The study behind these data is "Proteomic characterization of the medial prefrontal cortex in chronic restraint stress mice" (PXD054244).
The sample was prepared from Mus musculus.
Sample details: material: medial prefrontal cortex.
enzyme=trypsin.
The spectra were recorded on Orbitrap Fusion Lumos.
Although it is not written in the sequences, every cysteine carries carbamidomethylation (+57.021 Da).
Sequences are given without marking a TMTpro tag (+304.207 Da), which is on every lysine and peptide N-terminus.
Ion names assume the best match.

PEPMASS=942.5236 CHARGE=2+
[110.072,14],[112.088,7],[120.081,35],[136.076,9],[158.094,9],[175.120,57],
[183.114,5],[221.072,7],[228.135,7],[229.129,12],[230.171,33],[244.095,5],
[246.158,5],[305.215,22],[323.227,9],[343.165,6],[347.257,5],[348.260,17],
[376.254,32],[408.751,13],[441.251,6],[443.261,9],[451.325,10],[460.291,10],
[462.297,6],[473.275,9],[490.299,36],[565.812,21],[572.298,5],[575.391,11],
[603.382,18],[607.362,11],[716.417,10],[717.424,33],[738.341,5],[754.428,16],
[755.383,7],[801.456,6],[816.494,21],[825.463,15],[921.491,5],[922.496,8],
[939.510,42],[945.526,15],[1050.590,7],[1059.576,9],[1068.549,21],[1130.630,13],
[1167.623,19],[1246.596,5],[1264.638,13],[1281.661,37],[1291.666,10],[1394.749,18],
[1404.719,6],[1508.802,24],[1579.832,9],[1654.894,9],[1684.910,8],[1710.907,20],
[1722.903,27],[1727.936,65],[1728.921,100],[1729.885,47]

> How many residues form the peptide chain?
The peptide is 14 residues long.

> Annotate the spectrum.
112.088 is Imm-R-NH3 | 120.081 is Imm-F | 158.094 is y1-NH3 | 175.120 is y1 | 228.135 is int(NI) | 229.129 is y2-NH3 | 244.095 is int(EN) | 246.158 is y2 | 305.215 is tag ion | 343.165 is int(NVE) | 348.260 is a1 | 376.254 is b1 | 441.251 is int(NINV) | 443.261 is y4-NH3 | 460.291 is y4 | 462.297 is a2 | 473.275 is b2-NH3 | 490.299 is b2 | 575.391 is a3 | 603.382 is b3 | 607.362 is y5 | 717.424 is b4 | 754.428 is y6 | 816.494 is b5 | 825.463 is y7 | 921.491 is y8-H2O | 922.496 is y8-NH3 | 939.510 is y8 | 945.526 is b6 | 1059.576 is b7 | 1068.549 is y9 | 1130.630 is b8 | 1167.623 is y10 | 1264.638 is y11-NH3 | 1281.661 is y11 | 1394.749 is y12 | 1508.802 is y13

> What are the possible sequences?
ANINVENAFFTLAR
Confidence in the match: 0.99

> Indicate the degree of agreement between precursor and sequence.
The calculated value is m/z 942.5186, and the resulting error is +5.3 ppm.

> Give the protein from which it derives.
Ras-related protein Rab-8A (Rab8a, P55258), residues 154 to 167.

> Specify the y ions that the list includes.
y1, y2, y4, y5, y6, y7, y8, y9, y10, y11, y12 and y13.